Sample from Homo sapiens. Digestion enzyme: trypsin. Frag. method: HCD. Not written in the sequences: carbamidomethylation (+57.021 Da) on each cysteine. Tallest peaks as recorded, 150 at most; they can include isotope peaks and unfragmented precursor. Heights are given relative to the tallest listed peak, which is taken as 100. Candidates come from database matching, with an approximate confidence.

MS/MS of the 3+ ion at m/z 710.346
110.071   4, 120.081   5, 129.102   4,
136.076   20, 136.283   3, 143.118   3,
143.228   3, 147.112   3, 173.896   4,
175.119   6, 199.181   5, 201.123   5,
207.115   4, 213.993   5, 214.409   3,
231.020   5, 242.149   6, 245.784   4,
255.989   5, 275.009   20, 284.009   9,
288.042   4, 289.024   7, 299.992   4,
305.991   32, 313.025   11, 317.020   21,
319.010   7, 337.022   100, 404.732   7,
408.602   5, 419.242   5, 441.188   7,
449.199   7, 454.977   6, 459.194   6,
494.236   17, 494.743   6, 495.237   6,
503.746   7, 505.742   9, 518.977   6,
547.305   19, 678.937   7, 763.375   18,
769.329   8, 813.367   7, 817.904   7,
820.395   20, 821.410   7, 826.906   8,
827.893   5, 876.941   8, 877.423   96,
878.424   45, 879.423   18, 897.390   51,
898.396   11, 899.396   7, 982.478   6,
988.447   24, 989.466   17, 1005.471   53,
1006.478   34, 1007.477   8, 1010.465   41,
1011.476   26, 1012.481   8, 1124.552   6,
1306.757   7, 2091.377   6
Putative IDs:
* SFHSFYQLLQGGSEQMLR as its M+1 isotope | good
Modified residues: none | Elemental formula: C95H142N26O28S | Calculated monoisotopic mass: 2127.0208 Da | Protein: Unconventional myosin-Id (MYO1D, O94832) | Residues: 200-217 | Taxon: Homo sapiens | Measured neutral mass: 2128.016 Da (M+1 peak) | Residues the ladder does not order: S1-S4, F5-Y6, S13-E14, M16-L17
Annotated peaks:
* 110.071 = imm(H)
* 120.081 = imm(F)
* 136.076 = imm(Y)
* 175.119 = y1
* 207.115 = a2
* 242.149 = internal-QL
* 419.242 = y3
* 441.188 = b4-H2O
* 449.199 = b7 2+
* 459.194 = b4
* 494.236 = y9-H2O 2+
* 505.742 = b8 2+
* 547.305 = y4
* 763.375 = y6
* 769.329 = b6
* 820.395 = y7
* 826.906 = y14-NH3 2+
* 877.423 = y8
* 878.424 = y8 isotope
* 879.423 = y8 2nd isotope
* 897.390 = b7
* 898.396 = b7 isotope
* 899.396 = b7 2nd isotope
* 982.478 = a8
* 988.447 = y9-NH3
* 1005.471 = y9
* 1006.478 = y9 isotope
* 1007.477 = y9 2nd isotope
* 1010.465 = b8
* 1011.476 = b8 isotope
* 1012.481 = b8 2nd isotope